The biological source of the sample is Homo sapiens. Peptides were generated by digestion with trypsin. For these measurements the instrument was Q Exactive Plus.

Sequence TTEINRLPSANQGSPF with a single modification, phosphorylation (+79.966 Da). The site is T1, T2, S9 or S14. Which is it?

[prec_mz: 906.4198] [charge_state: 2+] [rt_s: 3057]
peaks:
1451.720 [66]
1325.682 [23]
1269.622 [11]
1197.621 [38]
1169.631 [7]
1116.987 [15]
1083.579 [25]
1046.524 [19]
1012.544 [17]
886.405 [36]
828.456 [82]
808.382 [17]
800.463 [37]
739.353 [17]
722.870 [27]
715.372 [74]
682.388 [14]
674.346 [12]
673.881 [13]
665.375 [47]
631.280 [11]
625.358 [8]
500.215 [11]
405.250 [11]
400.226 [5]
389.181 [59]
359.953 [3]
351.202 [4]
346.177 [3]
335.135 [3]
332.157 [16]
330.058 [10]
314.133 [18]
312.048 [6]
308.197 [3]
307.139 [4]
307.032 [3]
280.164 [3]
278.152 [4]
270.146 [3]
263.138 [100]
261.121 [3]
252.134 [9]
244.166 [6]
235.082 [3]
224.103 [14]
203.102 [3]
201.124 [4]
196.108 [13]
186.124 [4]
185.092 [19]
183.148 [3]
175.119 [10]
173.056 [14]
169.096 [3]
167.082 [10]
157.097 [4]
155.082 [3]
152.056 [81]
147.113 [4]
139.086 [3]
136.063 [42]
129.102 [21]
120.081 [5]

Ion(s) b10 at 1083.579, b11 at 1197.621 and b12 at 1325.682: match for S14, no match for S9. Judged by b6 at 715.372, b7 at 828.456 and b11 at 1197.621, the fit is to S14 and not to T2. When tested against b6 at 715.372, b7 at 828.456 and b11 at 1197.621, the placement at S14 holds and the placement at T1 does not. The site is S14: TTEINRLPSANQGS(ph)PF.

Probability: 99%
Marked peaks:
- 263.138: y2 +PF
- 203.102: b2 +TT
- 715.372: b6
- 828.456: b7 +L
- 1012.544: b9 +PS
- 1083.579: b10 +A
- 1197.621: b11 +N
- 1325.682: b12 +Q
- 332.157: y3-98
- 389.181: y4-98
- 631.280: y6-98
- 886.405: y9-98
- 1269.622: y12-98
- 185.092: b2-18
- 314.133: b3-18
- 1451.720: b14-98
- 800.463: a7
- 1169.631: a11
- 120.081: imm(F)